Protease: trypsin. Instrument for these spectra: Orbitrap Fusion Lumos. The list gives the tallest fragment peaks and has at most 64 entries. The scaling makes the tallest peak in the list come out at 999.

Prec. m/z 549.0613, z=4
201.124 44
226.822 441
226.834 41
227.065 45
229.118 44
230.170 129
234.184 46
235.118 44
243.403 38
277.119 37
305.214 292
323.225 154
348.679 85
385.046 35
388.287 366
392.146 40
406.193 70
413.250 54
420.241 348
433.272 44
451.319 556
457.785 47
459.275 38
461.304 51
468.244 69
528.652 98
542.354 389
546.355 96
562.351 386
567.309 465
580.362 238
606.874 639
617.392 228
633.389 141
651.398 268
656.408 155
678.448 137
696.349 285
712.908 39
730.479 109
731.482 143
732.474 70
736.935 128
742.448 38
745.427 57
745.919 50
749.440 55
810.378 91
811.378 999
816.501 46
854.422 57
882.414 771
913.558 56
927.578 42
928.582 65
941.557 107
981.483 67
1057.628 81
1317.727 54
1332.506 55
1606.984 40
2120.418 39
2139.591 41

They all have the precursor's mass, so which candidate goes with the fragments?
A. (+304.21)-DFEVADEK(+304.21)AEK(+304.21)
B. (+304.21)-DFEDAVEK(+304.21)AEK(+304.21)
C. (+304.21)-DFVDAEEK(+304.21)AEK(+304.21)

The answer is B.

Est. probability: 99%
Peak annotations:
* 451.319 = y1 +K(+304.21)
* 580.362 = y2 +E
* 651.398 = y3 +A
* 542.354 = y4^2 +K(+304.21)
* 606.874 = y5^2 +E
* 656.408 = y6^2 +V
* 749.440 = y8^2 +DA
* 420.241 = b1 +(+304.21)-D
* 567.309 = b2 +F
* 696.349 = b3 +E
* 811.378 = b4 +D
* 882.414 = b5 +A
* 981.483 = b6 +V
* 562.351 = y2-18
* 633.389 = y3-18
* 854.422 = a5
* 201.124 = int. VE-28
* 229.118 = int. VE
* 277.119 = int. FE
* 392.146 = int. FED
* 305.214 = tag ion
Probable second peptide in the scan: (+304.21)-GAIALPHGLGK(+304.21)/3 at m/z 548.01, with b2 433.272, b3 546.355, b4 617.392, y4 678.448, b5 730.479